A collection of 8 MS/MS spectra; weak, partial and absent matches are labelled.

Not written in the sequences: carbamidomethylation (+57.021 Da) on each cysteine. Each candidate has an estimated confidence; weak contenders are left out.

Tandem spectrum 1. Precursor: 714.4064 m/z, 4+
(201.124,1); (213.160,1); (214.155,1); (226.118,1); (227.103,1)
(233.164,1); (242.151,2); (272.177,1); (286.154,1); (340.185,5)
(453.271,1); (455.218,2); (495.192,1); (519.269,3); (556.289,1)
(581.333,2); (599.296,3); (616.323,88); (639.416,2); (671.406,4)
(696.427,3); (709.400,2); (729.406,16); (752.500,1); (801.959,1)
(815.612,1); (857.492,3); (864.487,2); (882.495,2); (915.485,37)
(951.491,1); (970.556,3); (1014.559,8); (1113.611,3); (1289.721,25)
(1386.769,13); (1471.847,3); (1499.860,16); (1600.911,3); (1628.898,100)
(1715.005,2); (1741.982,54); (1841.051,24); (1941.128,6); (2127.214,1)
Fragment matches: y4 (519.269), y5 +P (616.323), y6 +L (729.406), y7 +W (915.485), y8 +V (1014.559), y9 +V (1113.611), b6 (639.416), b7 +I (752.500), b12 (1289.721), b13 +P (1386.769), b14 +I (1499.860), b15 +E (1628.898), b16 +I (1741.982), b16³⁺ (581.333), b17 +V (1841.051), b18²⁺ +V (970.556), b19³⁺ +W (709.400), y5-NH3 (599.296), a15 (1600.911), int LV (213.160), int QL-CO (214.155), int QL (242.151), int VW (286.154), int PIE (340.185), int PIEI (453.271)
Rank 1: KAQLVVIAHDVDPIEIVVWLPALCR - 99%
Mods: only the fixed ones; Elemental formula: C132H216N34O34S; Precursor error: +0.9 ppm; Share of listed intensity explained: 91%; From protein: 60S ribosomal protein L7a (NEMVEDRAFT_v1g236492, A7RN14)

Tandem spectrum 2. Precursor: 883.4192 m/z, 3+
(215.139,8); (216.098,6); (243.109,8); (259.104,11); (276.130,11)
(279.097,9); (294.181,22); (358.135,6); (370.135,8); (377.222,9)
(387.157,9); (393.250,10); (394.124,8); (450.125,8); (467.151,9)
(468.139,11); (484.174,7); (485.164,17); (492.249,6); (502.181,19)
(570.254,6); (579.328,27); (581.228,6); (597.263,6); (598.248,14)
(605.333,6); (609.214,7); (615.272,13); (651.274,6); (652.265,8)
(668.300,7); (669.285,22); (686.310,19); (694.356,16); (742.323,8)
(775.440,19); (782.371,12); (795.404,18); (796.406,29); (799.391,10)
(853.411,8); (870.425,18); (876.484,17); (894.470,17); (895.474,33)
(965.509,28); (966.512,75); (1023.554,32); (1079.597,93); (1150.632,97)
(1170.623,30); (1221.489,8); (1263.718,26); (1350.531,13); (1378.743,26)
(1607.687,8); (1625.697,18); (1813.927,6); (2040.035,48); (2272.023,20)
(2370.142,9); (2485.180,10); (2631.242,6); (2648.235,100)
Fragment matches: y3 +MVK (377.222), y4 +D (492.249), y5 +L (605.333), y7 +GI (775.440), y8 +T (876.484), y9 +F (1023.554), y10 +F (1170.623), y15 (1813.927), y17 +PE (2040.035), y20 +DTN (2370.142), y21 +D (2485.180), b2 +YD (279.097), b3 +D (394.124), b5 +TN (609.214), b10 (1221.489), b11 +E (1350.531), b13 +KF (1625.697), b19 (2272.023), b13-H2O (1607.687), parent (2648.235), int PEKEEE (742.323)
Rank 1: YDDTNPEKEEEKFFTGILDMVK - 99%
Mods: none; Elemental formula: C118H178N26O41S; Precursor error: -0.2 ppm; Share of listed intensity explained: 32%; From protein: Probable glutamine--tRNA ligase (NEMVEDRAFT_v1g167786, A7S8N2)

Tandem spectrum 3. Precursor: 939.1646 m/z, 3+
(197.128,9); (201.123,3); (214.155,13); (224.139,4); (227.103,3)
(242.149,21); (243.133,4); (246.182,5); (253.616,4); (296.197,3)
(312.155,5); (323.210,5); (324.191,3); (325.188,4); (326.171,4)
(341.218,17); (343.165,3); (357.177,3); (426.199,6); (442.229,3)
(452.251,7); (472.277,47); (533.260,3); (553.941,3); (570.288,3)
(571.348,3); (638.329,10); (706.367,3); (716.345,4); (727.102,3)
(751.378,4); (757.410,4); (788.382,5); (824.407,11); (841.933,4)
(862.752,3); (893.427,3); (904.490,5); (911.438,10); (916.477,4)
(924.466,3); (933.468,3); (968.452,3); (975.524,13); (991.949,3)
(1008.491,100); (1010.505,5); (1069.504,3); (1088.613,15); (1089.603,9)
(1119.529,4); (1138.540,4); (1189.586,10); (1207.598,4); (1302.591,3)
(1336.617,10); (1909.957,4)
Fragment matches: y2 +VK (246.182), y4 +PE (472.277), y5 +V (571.348), y6 +W (757.410), y7 +F (904.490), y8 +A (975.524), y9 +I (1088.613), b2 +IQ (242.149), b8 (916.477), b10 +WS (1189.586), b2-H2O (224.139), a2 (214.155), int PVD (312.155), int VPE (326.171), int NII (341.218), int PVDN (426.199), int VDNI (442.229)
Rank 1: IQGVKDFQWSPVDNIIAFWVPEVK - 90%
Mods: none; Elemental formula: C135H199N31O35; Precursor error: -0.9 ppm; Share of listed intensity explained: 39%; From protein: RRM domain-containing protein (NEMVEDRAFT_v1g113484, A7SCN6)

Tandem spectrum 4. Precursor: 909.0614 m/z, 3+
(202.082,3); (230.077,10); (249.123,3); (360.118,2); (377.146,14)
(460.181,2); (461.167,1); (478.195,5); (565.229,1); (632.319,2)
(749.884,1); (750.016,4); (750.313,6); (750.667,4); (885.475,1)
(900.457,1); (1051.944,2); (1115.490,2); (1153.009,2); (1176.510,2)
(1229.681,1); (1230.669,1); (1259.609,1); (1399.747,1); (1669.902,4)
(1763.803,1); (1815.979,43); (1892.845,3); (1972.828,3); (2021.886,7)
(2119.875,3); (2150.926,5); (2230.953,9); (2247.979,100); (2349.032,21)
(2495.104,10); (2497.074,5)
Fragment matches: y4 (565.229), y13 (1763.803), y14 +E (1892.845), y15 +E (2021.886), y16 +E (2150.926), y17 +P (2247.979), y18 +T (2349.032), b2 +ND (230.077), b3 +F (377.146), b4 +T (478.195), y17-NH3 (2230.953), y17-H2O²⁺ (1115.490), b3-NH3 (360.118), b4-H2O (460.181), b4-NH3 (461.167), a2 (202.082), int FT (249.123)
Rank 1: NDFTPEEEEQVRKENEWCEEK - 90%
Mods: only the fixed ones; Elemental formula: C114H169N31O45S; Precursor error: +0.5 ppm; Share of listed intensity explained: 66%; From protein: S-phase kinase-associated protein 1 (NEMVEDRAFT_v1g164893, A7S0E4)

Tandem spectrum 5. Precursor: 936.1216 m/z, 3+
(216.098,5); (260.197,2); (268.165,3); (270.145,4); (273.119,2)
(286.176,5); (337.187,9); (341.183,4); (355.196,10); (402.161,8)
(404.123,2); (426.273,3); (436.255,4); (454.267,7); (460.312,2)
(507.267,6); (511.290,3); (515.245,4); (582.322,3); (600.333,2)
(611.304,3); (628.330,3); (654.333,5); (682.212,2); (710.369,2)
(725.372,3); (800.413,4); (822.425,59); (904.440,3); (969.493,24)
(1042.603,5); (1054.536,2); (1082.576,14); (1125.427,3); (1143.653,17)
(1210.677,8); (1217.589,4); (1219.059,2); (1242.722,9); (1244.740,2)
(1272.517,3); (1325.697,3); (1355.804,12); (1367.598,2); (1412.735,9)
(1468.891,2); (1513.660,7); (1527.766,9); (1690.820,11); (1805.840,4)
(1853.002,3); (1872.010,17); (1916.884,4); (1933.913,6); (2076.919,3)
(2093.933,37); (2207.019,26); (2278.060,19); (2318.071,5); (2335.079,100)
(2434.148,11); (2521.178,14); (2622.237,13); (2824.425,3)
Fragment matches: y5 (507.267), y6 +F (654.333), y7 +A (725.372), y8 +P (822.425), y9 +F (969.493), y10 +L (1082.576), y11 +K (1210.677), y12 +D (1325.697), y13 +S (1412.735), y14 +D (1527.766), y15 +Y (1690.820), y16 +D (1805.840), y17 +Q (1933.913), y18 +C (2093.933), y19 +I (2207.019), y20 +A (2278.060), y21 +G (2335.079), y22 +V (2434.148), y23 +S (2521.178), y24 +T (2622.237), b3 +ALT (286.176), b7 (600.333), y17-NH3 (1916.884), y18-NH3 (2076.919), y21-NH3 (2318.071), b3-H2O (268.165), b4-H2O (355.196), b5-H2O (454.267), b6-H2O (511.290), b7-H2O (582.322), int CQD (404.123)
Rank 1: ALTSVGAICQDYDSDKLFPAFGFGAR - 99%
Mods: only the fixed ones; Elemental formula: C126H188N32O39S; Precursor error: -0.1 ppm; Share of listed intensity explained: 73%; From protein: C2 domain-containing protein (NEMVEDRAFT_v1g241105, A7RW53)

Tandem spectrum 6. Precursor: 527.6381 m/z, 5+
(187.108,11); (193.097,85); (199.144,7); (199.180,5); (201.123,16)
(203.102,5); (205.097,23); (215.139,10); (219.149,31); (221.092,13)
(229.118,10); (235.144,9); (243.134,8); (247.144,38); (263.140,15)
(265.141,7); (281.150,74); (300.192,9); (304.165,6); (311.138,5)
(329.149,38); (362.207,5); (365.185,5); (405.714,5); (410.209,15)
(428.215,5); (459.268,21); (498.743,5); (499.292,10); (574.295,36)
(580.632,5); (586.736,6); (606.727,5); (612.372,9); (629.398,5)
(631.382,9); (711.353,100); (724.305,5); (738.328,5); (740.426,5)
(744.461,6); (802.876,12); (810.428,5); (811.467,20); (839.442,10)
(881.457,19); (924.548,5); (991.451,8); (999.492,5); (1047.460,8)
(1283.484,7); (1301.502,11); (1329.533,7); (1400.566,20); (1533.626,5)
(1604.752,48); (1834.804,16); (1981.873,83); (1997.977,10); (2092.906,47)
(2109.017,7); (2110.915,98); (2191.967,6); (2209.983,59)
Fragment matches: y4 (459.268), y5 +D (574.295), y6 +H (711.353), y7 +V (810.428), y7²⁺ (405.714), y8 +A (881.457), y9²⁺ +D (498.743), y14 (1604.752), y14²⁺ (802.876), y16 +DD (1834.804), y17 +F (1981.873), y18 +E (2110.915), y19 +V (2209.983), b2 +GY (221.092), y18-H2O (2092.906), y19-H2O (2191.967), a2 (193.097), int VE-CO (201.123), int GF (205.097), int FV-CO (219.149), int VE (229.118), int FV (247.144), int GFV (304.165)
Rank 1: GYGFVEFDDHRDAEDAVHDLNGR - 99%
Mods: none; Elemental formula: C113H160N34O40; Precursor error: +0.4 ppm; Share of listed intensity explained: 65%; From protein: RRM domain-containing protein (NEMVEDRAFT_v1g26678, A7SAJ5)

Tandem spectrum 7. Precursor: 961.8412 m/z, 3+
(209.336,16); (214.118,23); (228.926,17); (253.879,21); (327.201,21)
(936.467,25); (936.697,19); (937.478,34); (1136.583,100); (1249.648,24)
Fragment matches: y8 (936.467), y10 +SI (1136.583), y11 +L (1249.648), b2 +NV (214.118), b3 +L (327.201)
Rank 1: NVLIFDLGGGTFDVSVLSIEDGIFEVK - 60%

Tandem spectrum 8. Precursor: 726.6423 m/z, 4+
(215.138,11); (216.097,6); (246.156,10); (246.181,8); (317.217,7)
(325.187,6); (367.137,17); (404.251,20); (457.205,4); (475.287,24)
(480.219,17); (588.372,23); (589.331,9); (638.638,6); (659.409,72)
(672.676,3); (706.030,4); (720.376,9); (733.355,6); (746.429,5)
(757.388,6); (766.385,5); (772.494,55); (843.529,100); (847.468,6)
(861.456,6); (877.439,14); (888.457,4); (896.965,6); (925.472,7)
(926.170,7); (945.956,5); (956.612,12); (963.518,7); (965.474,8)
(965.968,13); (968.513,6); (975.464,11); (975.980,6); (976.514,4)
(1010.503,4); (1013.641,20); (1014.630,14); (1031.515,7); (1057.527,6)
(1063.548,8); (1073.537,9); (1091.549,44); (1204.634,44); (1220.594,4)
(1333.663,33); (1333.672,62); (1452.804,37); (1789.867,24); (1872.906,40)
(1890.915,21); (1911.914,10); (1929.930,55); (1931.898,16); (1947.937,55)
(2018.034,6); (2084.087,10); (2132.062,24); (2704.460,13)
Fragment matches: y2 +VK (246.181), y3 +A (317.217), y4 +S (404.251), y5 +A (475.287), y6 +L (588.372), y7 +A (659.409), y8 +L (772.494), y9 +A (843.529), y10 +I (956.612), y11 +G (1013.641), b3 +DNH (367.137), b4 +I (480.219), b10 (1091.549), b11 +I (1204.634), b12 +E (1333.672), b14²⁺ +PT (766.385), b17 +SGN (1789.867), b18 +T (1890.915), b18²⁺ (945.956), b19 +G (1947.937), b21 +IA (2132.062), b10-H2O (1073.537), b14-H2O²⁺ (757.388), b18-H2O (1872.906), b19-H2O (1929.930), b19-H2O²⁺ (965.474), b19-NH3²⁺ (965.968), b21-H2O²⁺ (1057.527), a10 (1063.548), int TL (215.138), int NT (216.097), int PTSGN (457.205)
Rank 1: DNHIKPGDTLIEPTSGNTGIALALASAVK - 99%
Mods: none; Elemental formula: C126H211N35O43; Precursor error: +0.0 ppm; Share of listed intensity explained: 74%; From protein: cystathionine beta-synthase (NEMVEDRAFT_v1g165248, A7S1D2)

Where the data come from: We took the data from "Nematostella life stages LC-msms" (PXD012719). Sample species: Nematostella vectensis. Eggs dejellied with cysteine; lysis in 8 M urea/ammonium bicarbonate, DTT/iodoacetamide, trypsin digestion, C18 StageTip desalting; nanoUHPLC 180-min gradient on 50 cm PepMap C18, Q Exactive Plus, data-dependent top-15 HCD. Protein digestion was performed with trypsin. Charge deconvolution was applied to those fragments whose charge was readable.